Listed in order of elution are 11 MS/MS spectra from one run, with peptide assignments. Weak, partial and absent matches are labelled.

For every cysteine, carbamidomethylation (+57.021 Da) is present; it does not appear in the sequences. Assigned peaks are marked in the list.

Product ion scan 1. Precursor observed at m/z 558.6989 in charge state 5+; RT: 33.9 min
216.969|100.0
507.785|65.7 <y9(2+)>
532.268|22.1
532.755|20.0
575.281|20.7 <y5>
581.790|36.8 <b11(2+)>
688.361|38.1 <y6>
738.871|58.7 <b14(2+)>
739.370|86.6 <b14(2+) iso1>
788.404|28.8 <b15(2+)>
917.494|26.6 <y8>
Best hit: LRGNGQGDQHVTVNVVTPTKLNDAQK (strong)
Precursor mass error: +0.0 ppm; Cleavages seen: 7 of 25; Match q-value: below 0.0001; Taxon: Streptococcus mutans

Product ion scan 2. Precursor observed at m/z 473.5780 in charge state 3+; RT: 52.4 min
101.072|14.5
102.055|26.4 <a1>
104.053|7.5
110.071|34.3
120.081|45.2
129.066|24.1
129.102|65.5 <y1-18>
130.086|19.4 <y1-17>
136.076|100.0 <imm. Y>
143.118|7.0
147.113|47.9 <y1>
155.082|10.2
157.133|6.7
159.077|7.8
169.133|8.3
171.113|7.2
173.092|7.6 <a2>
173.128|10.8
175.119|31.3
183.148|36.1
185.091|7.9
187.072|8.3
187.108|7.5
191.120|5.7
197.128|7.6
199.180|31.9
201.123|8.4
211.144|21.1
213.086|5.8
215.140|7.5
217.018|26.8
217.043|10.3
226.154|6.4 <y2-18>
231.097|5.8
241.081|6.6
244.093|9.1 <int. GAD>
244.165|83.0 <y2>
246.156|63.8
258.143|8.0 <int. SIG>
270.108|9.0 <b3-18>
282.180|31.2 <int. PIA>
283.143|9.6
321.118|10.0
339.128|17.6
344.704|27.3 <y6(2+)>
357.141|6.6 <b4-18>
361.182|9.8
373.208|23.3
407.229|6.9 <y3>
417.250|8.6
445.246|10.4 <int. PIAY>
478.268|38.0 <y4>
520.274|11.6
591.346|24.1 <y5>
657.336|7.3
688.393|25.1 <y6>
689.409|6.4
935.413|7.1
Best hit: EASSIGADPIAYPK (strong)
Precursor mass error: +2.3 ppm; Cleavages seen: 6 of 13; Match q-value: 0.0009; Taxon: Streptococcus mutans

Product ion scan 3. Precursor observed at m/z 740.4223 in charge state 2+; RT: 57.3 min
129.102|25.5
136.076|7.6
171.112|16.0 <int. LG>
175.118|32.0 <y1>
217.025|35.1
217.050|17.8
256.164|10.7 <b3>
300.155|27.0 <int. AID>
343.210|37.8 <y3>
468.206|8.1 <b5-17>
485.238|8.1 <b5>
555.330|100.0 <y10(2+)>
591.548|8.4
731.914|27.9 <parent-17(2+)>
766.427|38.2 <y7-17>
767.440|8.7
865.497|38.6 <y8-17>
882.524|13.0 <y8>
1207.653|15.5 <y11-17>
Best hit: AAIDNIVNLGRPAR (strong)
Precursor mass error: -1.2 ppm; Cleavages seen: 6 of 13; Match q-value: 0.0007; Taxon: Streptococcus mutans

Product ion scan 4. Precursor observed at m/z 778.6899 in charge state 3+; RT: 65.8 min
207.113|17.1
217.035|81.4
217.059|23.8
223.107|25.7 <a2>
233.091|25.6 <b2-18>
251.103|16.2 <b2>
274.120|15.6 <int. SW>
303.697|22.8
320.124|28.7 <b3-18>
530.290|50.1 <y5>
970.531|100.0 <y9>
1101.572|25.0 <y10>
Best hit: YSSFSWSCVEMPSQKPNTAK (weak)

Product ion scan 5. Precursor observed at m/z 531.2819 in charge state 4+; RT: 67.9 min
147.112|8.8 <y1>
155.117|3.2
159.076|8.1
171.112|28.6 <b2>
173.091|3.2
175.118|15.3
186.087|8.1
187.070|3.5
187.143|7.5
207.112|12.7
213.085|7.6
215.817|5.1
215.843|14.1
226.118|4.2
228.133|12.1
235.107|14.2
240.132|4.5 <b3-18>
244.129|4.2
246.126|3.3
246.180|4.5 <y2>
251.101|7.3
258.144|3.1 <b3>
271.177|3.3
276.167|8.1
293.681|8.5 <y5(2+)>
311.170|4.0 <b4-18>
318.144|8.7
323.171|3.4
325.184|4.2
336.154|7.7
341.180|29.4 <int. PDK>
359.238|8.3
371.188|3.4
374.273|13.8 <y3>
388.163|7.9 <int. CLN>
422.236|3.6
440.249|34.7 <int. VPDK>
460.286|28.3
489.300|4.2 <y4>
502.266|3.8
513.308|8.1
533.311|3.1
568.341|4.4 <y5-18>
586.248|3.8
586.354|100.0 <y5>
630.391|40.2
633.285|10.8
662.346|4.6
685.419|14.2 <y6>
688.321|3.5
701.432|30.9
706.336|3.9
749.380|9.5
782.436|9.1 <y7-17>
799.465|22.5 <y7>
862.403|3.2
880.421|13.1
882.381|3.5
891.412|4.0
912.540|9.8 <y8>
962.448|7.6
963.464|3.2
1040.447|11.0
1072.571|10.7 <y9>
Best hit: GLSAFKVESMCLNVPDKVK (very strong)
Precursor mass error: +1.1 ppm; Cleavages seen: 11 of 18; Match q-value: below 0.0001; Taxon: Streptococcus mutans

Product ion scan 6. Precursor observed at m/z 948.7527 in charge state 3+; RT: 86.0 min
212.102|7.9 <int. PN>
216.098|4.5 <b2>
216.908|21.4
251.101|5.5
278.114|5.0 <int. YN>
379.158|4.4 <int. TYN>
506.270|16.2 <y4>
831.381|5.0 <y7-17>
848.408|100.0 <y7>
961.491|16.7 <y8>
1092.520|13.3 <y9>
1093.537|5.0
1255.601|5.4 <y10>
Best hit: TNSDFSGNKMETYNYMLPNMPYAR (strong)
Precursor mass error: +0.3 ppm; Cleavages seen: 6 of 23; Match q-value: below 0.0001; Taxon: Streptococcus mutans

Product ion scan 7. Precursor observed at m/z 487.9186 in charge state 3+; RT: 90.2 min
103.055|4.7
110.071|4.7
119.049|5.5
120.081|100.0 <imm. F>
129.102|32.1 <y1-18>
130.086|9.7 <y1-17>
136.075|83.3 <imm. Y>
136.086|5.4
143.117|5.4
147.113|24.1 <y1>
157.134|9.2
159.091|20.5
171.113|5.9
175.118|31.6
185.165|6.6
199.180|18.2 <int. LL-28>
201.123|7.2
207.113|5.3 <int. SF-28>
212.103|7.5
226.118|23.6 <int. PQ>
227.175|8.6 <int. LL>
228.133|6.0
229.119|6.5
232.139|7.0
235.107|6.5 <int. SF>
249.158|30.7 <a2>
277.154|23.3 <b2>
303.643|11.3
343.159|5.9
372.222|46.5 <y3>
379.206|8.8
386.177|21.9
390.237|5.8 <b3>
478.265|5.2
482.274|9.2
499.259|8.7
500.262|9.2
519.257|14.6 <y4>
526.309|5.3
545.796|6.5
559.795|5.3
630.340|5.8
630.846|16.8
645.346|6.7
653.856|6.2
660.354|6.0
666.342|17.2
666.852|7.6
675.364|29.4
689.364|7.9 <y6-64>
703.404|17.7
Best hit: YLLAFTSFM[Oxidation]PQK (strong)
Precursor mass error: -2.3 ppm; Cleavages seen: 5 of 11; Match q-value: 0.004; Taxon: Streptococcus mutans

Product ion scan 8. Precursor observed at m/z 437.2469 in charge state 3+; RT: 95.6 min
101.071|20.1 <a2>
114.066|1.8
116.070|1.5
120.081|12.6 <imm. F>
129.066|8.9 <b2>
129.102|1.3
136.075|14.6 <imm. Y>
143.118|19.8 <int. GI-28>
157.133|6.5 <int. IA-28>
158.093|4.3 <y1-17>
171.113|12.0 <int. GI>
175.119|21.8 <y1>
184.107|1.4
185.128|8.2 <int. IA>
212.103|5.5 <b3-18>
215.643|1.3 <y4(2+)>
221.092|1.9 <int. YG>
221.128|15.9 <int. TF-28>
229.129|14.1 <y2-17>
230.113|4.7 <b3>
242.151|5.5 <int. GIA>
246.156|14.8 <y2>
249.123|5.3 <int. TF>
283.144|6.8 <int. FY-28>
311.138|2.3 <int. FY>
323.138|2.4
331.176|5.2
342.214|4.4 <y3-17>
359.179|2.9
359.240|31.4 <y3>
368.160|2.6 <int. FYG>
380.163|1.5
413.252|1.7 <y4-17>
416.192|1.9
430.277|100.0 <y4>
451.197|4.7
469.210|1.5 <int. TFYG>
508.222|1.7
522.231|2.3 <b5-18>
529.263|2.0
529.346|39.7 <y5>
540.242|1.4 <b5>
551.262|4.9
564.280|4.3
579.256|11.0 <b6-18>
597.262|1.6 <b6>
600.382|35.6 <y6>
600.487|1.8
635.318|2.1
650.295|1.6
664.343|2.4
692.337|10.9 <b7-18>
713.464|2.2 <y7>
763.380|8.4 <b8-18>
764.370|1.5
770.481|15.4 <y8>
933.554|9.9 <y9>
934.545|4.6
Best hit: GATFYGIAVALAR (very strong)
Precursor mass error: -0.1 ppm; Cleavages seen: 11 of 12; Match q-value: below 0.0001; Taxon: Streptococcus mutans

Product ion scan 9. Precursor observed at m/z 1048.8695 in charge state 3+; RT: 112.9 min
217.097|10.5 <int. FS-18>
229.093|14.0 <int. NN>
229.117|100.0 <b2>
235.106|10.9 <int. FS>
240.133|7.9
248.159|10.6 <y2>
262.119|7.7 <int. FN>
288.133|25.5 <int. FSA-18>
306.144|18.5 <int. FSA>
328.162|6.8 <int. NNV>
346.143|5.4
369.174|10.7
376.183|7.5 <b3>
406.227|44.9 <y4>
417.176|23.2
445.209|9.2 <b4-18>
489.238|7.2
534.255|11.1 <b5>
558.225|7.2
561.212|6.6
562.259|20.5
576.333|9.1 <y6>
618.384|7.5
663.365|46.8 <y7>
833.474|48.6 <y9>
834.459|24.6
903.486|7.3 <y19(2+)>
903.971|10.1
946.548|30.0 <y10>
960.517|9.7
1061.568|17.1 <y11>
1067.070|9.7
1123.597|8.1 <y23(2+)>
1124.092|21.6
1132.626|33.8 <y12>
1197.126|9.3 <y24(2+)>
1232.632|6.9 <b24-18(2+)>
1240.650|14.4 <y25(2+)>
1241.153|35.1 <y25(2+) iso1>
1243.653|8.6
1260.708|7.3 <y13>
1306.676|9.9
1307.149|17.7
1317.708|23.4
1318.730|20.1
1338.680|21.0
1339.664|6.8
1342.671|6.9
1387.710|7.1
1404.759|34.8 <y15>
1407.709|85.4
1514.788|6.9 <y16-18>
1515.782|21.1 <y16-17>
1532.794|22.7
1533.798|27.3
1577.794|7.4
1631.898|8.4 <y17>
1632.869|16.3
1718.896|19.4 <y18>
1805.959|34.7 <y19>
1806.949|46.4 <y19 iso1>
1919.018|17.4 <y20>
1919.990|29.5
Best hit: VEFSAMSFNNVLSSVQSGKADIGISGISATK (very strong)
Precursor mass error: +1.8 ppm; Cleavages seen: 20 of 30; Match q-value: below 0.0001; Taxon: Streptococcus mutans

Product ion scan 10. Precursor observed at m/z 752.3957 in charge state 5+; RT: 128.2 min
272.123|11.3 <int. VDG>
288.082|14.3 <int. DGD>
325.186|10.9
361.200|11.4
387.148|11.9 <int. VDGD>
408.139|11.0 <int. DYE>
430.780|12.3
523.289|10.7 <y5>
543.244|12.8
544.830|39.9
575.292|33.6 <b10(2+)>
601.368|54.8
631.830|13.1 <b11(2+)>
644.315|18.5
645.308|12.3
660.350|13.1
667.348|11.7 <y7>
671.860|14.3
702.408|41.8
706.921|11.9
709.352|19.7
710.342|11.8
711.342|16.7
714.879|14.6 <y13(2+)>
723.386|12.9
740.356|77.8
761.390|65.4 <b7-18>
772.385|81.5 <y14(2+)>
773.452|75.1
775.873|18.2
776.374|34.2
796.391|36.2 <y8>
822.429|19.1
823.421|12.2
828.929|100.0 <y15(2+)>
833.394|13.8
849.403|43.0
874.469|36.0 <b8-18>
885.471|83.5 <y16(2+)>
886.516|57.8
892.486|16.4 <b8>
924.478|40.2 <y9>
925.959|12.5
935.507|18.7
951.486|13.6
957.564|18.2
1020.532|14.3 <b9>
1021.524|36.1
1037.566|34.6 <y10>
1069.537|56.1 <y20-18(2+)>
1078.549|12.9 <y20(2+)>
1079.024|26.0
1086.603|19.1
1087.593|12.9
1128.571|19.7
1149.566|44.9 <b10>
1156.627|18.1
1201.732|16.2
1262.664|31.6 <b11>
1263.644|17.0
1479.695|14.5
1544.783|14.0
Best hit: VTDYKTALQELLQVDGDVLIDYEVLKESGPAHAK (strong)
Precursor mass error: -1.1 ppm; Cleavages seen: 14 of 33; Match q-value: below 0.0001; Taxon: Streptococcus mutans

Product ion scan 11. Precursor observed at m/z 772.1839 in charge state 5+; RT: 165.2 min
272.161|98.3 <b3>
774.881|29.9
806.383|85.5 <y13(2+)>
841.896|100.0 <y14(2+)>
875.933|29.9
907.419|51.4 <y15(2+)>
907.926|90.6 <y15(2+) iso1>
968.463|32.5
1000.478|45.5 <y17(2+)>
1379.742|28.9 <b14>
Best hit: TVALSGLDTLSHALESYVSVMASDFTRPWSM[Oxidation]EAIR (weak)

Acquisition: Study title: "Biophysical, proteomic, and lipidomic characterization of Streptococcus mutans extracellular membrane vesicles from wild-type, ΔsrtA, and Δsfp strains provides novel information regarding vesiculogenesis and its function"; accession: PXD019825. Taxon: Streptococcus mutans serotype C. Bligh and Dyer protein extraction, trypsin/Lys-C digestion, nanoLC on C18 with a 260 min gradient, Q Exactive HF Orbitrap, label-free, data-dependent acquisition. Experimental condition: material: cytoplasmic membrane; medium: Terleckyj defined medium; genotype: srtA deletion. Digestion enzyme: trypsin. Mass spectrometer used: Q Exactive HF.